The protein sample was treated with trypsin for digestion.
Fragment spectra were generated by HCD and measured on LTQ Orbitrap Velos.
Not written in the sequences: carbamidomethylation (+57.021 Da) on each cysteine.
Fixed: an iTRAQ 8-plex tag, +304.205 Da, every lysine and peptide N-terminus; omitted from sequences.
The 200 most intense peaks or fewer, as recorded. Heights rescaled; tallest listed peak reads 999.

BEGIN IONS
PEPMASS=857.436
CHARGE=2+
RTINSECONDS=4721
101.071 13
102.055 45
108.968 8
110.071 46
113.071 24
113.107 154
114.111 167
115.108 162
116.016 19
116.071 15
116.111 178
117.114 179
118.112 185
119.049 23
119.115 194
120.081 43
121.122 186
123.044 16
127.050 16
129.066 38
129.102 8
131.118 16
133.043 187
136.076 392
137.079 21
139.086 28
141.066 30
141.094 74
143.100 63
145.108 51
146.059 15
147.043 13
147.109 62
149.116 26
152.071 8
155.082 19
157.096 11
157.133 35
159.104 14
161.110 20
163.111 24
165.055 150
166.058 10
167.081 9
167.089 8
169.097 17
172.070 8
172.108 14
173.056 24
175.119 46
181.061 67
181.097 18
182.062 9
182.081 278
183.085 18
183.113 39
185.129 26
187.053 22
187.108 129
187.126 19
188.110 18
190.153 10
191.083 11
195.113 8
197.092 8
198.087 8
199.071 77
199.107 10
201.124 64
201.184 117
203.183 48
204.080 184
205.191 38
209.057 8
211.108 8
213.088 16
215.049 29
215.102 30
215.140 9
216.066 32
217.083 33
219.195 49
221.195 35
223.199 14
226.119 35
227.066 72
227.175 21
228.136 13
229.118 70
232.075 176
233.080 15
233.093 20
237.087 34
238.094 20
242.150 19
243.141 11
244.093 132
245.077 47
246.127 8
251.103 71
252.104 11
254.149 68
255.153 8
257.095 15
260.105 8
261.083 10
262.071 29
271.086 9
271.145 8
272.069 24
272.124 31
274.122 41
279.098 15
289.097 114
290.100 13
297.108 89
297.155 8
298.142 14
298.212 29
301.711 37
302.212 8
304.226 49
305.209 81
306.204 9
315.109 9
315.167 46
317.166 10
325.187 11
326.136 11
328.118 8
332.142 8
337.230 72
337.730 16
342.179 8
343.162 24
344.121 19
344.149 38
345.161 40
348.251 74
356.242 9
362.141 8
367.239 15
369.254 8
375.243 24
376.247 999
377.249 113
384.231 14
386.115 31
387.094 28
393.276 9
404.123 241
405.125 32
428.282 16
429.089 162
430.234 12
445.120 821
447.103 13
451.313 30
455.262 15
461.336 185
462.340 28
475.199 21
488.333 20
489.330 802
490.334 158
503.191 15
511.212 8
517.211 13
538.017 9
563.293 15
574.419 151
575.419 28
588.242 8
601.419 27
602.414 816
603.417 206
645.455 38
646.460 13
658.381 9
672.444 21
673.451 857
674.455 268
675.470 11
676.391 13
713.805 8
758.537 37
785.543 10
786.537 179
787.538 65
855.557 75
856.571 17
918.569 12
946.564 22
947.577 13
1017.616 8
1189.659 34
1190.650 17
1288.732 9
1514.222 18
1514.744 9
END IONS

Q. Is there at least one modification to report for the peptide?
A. None to report.

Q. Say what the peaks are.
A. [(182.081, "y(1)"), (297.108, "y(2)"), (376.247, "b(1)"), (489.330, "b(2)"), (602.414, "b(3)"), (673.451, "b(4)"), (786.537, "b(5)"), (946.564, "b(6)"), (1017.616, "b(7)"), (1189.659, "b(9)"), (1288.732, "b(10)"), (279.098, "y(2)-H2O"), (348.251, "a(1)"), (461.336, "a(2)"), (574.419, "a(3)"), (645.455, "a(4)"), (758.537, "a(5)"), (918.569, "a(6)"), (101.071, "AG-CO internal"), (129.066, "AG internal"), (157.133, "LA-CO internal"), (173.056, "GD internal"), (185.129, "LA internal"), (187.108, "DV-CO internal"), (201.124, "VE-CO internal"), (204.080, "CA-CO internal"), (211.108, "VE-H2O internal"), (215.102, "DV internal"), (217.083, "ED-CO internal"), (227.066, "ED-H2O internal"), (227.175, "LL internal"), (229.118, "VE internal"), (232.075, "CA internal"), (244.093, "AGD internal"), (245.077, "ED internal"), (246.127, "IC-CO internal"), (272.124, "GDV internal"), (274.122, "IC internal"), (289.097, "CAG internal"), (298.212, "LLA internal"), (326.136, "DVE-H2O internal"), (343.162, "AGDV internal"), (344.149, "DVE internal"), (345.161, "AIC internal"), (404.123, "CAGD internal"), (102.055, "Imm-E"), (133.043, "Imm-C(cam)"), (136.076, "Imm-Y"), (305.209, "tag ion"), (113.107, "reporter ion"), (114.111, "reporter ion"), (115.108, "reporter ion"), (116.111, "reporter ion"), (117.114, "reporter ion"), (118.112, "reporter ion"), (119.115, "reporter ion"), (121.122, "reporter ion"), (137.079, "Imm-Y iso1"), (183.085, "y(1) iso1"), (188.110, "DV-CO internal iso1"), (233.080, "CA internal iso1"), (290.100, "CAG internal iso1"), (377.249, "b(1) iso1"), (405.125, "CAGD internal iso1"), (462.340, "a(2) iso1"), (490.334, "b(2) iso1"), (575.419, "a(3) iso1"), (603.417, "b(3) iso1"), (646.460, "a(4) iso1"), (674.455, "b(4) iso1"), (787.538, "b(5) iso1"), (947.577, "b(6) iso1"), (1190.650, "b(9) iso1")]

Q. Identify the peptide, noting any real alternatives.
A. ALLAICAGDVEDY
Certainty: 99%

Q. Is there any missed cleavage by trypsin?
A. No site was missed.

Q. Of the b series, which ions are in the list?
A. b1, b2, b3, b4, b5, b6, b7, b9 and b10.

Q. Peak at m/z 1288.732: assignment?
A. The m/z 1288.732 peak is b(10), meaning the first 10 residues (ALLAICAGDV), charge 1+.

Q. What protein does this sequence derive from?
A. Annexin A10 (Anxa10, A0ABK0L9T9, Rattus norvegicus), residues 317 to 329.